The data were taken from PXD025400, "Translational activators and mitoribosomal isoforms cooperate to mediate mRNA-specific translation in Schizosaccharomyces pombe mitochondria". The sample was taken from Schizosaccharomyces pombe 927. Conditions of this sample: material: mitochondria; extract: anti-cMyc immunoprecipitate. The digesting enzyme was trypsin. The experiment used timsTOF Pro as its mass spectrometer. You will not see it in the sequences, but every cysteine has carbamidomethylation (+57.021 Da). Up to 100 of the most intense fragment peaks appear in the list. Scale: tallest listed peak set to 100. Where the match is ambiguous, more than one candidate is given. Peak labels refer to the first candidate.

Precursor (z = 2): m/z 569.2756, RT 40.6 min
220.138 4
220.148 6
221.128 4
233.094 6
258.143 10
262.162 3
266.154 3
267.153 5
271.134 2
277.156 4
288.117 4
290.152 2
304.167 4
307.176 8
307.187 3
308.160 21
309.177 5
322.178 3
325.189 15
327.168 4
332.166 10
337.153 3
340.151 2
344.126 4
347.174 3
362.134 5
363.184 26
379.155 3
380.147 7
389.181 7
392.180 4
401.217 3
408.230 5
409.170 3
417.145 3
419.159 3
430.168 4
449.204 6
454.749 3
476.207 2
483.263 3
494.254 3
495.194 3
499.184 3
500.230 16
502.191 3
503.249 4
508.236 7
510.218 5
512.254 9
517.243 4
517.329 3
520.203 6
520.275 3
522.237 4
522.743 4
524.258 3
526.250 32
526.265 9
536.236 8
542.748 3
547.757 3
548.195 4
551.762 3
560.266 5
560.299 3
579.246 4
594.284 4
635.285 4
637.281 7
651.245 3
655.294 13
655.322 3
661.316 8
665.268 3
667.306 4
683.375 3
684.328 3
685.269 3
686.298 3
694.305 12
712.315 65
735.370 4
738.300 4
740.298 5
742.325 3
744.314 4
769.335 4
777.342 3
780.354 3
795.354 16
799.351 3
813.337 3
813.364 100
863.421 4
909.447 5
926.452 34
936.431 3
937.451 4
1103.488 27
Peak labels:
- 258.143: y2-H2O
- 288.117: internal TGE
- 307.176: b3-H2O
- 308.160: b3-NH3
- 325.189: b3
- 362.134: internal EYS-H2O
- 363.184: y3
- 380.147: internal EYS
- 408.230: b4-H2O
- 483.263: b5
- 503.249: y9-H2O++
- 508.236: y4-H2O
- 512.254: y9++
- 526.250: y4
- 560.266: parent-H2O++
- 594.284: b6-H2O
- 637.281: y5-H2O
- 655.294: y5
- 661.316: internal PLTGEY
- 694.305: y6-H2O
- 712.315: y6
- 795.354: y7-H2O
- 813.364: y7
- 926.452: y8
Suggested sequence: NPLTGEYSEK (confidence 99%)
Calculated monoisotopic mass: 1136.5350 Da
Error: +1.5 ppm
Intensity explained: 56%
Cleavages seen: 7 of 9
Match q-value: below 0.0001